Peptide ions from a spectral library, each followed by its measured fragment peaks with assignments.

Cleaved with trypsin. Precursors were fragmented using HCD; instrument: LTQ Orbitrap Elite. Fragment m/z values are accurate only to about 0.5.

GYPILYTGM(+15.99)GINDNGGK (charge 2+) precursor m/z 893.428
(183.18,999)
(187.09,758)
(188.12,260)
(193.06,258) [a2]
(211.08,549)
(215.21,562)
(216.10,288)
(229.14,321)
(258.22,180)
(261.19,182) [y3]
(307.15,336)
(318.22,704) [b3]
(324.33,317)
(359.17,175)
(375.18,367) [y4]
(431.15,324) [b4]
(480.37,289)
(516.39,299) [a5]
(544.23,207) [b5]
(564.54,229)
(586.93,176)
(593.22,179)
(594.23,195)
(595.35,205)
(604.33,480) [y6]
(645.33,236)
(669.32,197) [y13-H2O(2+)]
(688.25,231)
(694.51,199)
(695.41,304)
(696.37,320)
(697.33,214)
(707.13,224)
(717.24,173)
(728.49,217)
(736.48,199)
(751.37,181)
(774.54,370) [y8]
(775.43,244)
(783.51,421) [y15(2+)]
(851.51,250)
(852.52,501)
(853.58,333)
(861.34,176)
(876.79,173)
(914.57,260)
(962.46,184)
(978.45,443) [y10]
(979.55,216) [y10 13C]
(980.50,289)
(981.57,406)
(982.53,350)
(983.57,271)
(1015.45,325)
(1079.56,705) [y11]
(1080.48,460) [y11 13C]
(1081.56,366)
(1178.66,269)
(1179.63,183)
(1242.61,586) [y12]
(1243.60,519) [y12 13C]
(1291.67,257)
(1355.70,310) [y13]
(1356.79,283) [y13 13C]
Estimated probability: 99%

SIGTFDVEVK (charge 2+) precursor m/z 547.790
(110.09,29)
(120.09,49) [immonium F]
(128.15,28)
(129.09,82) [y1-H2O]
(130.11,46)
(136.04,80)
(147.12,77) [y1]
(169.14,55)
(173.11,999) [a2]
(174.04,90)
(183.10,40) [b2-H2O]
(186.17,31)
(187.12,60)
(197.16,62)
(201.11,175) [b2]
(209.18,54)
(211.09,36)
(215.14,33)
(228.17,60) [y2-H2O]
(237.16,72)
(244.16,38)
(246.16,60) [y2]
(258.16,38) [b3]
(310.18,63)
(375.22,49) [y3]
(426.74,59)
(433.35,35)
(435.28,103)
(437.26,29)
(438.75,68)
(455.31,36)
(473.07,60)
(474.28,79) [y4]
(475.21,33) [y4 13C]
(479.18,33)
(484.63,32)
(490.34,31)
(491.15,36)
(495.41,29)
(497.57,28)
(520.25,39)
(526.54,31)
(529.62,47)
(530.40,44)
(538.57,31)
(539.58,34)
(560.32,52)
(589.37,49) [y5]
(596.35,30)
(631.36,37)
(649.33,45)
(673.30,55)
(703.45,30)
(730.38,34)
(736.44,86) [y6]
(737.48,37) [y6 13C]
(748.39,29)
(837.50,42) [y7]
(869.48,156)
(876.52,72) [y8-H2O]
(877.53,38) [y8-H2O 13C]
(894.50,517) [y8]
(895.53,296) [y8 13C]
(896.48,76)
Estimated probability: 99%

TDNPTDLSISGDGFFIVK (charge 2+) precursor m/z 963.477
(171.10,301)
(217.06,396) [b2]
(246.18,243) [y2]
(274.12,331)
(298.16,255)
(300.06,277)
(312.18,270)
(313.23,249)
(314.15,583) [b3-NH3]
(331.06,538) [b3]
(346.15,235)
(417.54,280)
(427.27,304)
(428.18,539) [b4]
(444.54,376)
(496.34,250)
(502.25,286)
(516.13,272)
(582.30,241)
(583.37,380)
(593.28,369)
(595.44,245)
(599.48,328)
(610.68,270)
(615.49,269)
(627.15,382)
(645.64,223)
(648.66,269)
(681.41,251)
(710.43,368) [y6]
(712.78,316)
(724.54,228)
(741.10,295) [y14-H2O(2+)]
(743.96,264)
(747.49,280)
(765.58,372)
(784.22,268)
(794.64,360)
(809.66,288)
(816.05,317)
(827.35,275) [b8-NH3]
(832.76,232)
(864.36,291)
(882.54,657) [y8]
(912.33,298)
(933.04,329)
(946.32,274)
(947.52,300)
(954.58,277) [p-H2O(2+)]
(969.56,801) [y9]
(970.60,384) [y9 13C]
(1004.61,234)
(1042.75,271)
(1082.74,558) [y10]
(1083.67,301) [y10 13C]
(1169.74,999) [y11]
(1170.70,655) [y11 13C]
(1220.91,353)
(1251.32,260)
(1283.83,405)
(1397.78,249) [y13]
(1398.84,296)
(1498.92,275) [y14]
(1596.93,435)
Estimated probability: 99%